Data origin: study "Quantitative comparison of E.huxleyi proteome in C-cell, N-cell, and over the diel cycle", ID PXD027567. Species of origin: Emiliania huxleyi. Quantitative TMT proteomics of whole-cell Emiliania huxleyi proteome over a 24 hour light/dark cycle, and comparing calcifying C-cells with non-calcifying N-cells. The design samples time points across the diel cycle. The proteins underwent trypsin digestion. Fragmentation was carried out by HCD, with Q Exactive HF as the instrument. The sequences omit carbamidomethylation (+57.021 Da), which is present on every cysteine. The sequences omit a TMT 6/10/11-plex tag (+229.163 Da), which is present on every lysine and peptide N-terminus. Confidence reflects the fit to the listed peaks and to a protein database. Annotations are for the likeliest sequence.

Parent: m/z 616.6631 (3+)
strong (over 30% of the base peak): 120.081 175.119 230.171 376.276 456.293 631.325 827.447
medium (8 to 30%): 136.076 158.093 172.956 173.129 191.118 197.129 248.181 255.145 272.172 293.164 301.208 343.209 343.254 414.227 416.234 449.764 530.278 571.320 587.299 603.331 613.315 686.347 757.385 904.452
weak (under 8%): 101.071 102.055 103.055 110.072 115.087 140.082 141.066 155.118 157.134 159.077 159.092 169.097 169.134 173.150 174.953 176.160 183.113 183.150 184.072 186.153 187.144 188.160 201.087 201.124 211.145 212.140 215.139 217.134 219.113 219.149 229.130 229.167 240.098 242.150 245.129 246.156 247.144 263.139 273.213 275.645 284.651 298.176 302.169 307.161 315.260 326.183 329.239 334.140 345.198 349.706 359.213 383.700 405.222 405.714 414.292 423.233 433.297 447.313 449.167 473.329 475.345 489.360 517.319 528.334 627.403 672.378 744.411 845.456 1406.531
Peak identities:
immonium F	120.081
y1-17	158.093
internal AP	169.097
internal TV-28	173.129
y1	175.119
internal TV-18	183.113
internal TL-28	187.144
internal FA-28	191.118
internal TL-18	197.129
internal TV	201.124
internal TL	215.139
internal FA	219.113
internal VF-28	219.149
intact tag	230.171
internal VF	247.144
y2-17	255.145
y2	272.172
a1	273.213
b1	301.208
y3-17	326.183
internal FAD	334.140
y3	343.209
b2	416.234
internal FADD	449.167
y4	456.293
b3	530.278
y5	571.320
a4	603.331
b4-18	613.315
b4	631.325
y6	686.347
b5	744.411
y7	757.385
b6-18	827.447
b6	845.456
y8	904.452
Peptide matches: {"ADNTLTVFADDIAPR": "99%"}
Elemental formula: C78[13C]4H131N20[15N]O27
Share of listed intensity explained: 63%
Bond coverage: 14 of 14
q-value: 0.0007
Taxon: Emiliania huxleyi
Precursor neutral mass: 1846.967 Da